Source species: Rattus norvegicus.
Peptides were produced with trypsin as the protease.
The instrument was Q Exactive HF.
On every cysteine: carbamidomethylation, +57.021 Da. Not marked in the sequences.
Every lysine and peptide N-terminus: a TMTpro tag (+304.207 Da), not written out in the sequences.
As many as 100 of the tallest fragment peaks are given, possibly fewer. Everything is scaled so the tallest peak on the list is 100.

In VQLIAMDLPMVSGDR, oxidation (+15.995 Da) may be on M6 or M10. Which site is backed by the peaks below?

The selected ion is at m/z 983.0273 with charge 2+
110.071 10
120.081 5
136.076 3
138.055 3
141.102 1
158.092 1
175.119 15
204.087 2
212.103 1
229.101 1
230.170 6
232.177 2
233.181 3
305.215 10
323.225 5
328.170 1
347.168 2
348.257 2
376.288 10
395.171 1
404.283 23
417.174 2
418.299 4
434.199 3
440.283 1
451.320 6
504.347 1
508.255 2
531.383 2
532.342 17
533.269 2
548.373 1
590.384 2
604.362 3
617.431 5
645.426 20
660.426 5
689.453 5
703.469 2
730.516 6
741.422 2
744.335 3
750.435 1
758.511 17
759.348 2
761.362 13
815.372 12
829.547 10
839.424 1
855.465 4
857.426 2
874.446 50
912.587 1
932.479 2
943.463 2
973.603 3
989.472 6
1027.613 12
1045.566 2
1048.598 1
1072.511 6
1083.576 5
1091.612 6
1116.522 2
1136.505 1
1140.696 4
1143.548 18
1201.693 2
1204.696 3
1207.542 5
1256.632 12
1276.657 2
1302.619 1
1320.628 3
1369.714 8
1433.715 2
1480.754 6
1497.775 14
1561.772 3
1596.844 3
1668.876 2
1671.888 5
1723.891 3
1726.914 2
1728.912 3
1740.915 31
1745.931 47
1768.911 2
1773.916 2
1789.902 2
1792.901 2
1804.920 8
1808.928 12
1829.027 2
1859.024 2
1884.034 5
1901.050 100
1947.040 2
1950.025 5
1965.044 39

y7 at 761.362, y8 at 874.446 and b7 at 1091.612 can be explained by M6 but not by M10. The site of modification is M6; the peptide is VQLIAM[+15.9949]DLPMVSGDR.

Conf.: 0.99
Ion assignments:
y1	175.12
y3	347.17
y4	434.20
y5	533.27
y7	761.36
y8	874.45
y9	989.47
y10	1136.51
y11	1207.54
y12	1320.63
y13	1433.72
y14	1561.77
b1	404.28
b2	532.34
b3	645.43
b4	758.51
b5	829.55
b7	1091.61
b8	1204.70
y1-NH3	158.09
y4-NH3	417.17
y7-NH3	744.34
y8-NH3	857.43
y10-CH4SO	1072.51
y11-CH4SO	1143.55
y12-CH4SO	1256.63
y12-H2O	1302.62
y13-CH4SO	1369.71
y14-CH4SO	1497.78
b6-CH4SO	912.59
b7-CH4SO	1027.61
b8-CH4SO	1140.70
b14-NH3	1773.92
a1	376.29
a2	504.35
a3	617.43
a4	730.52
parent	1965.04
int PMV	328.17
tag ion	305.22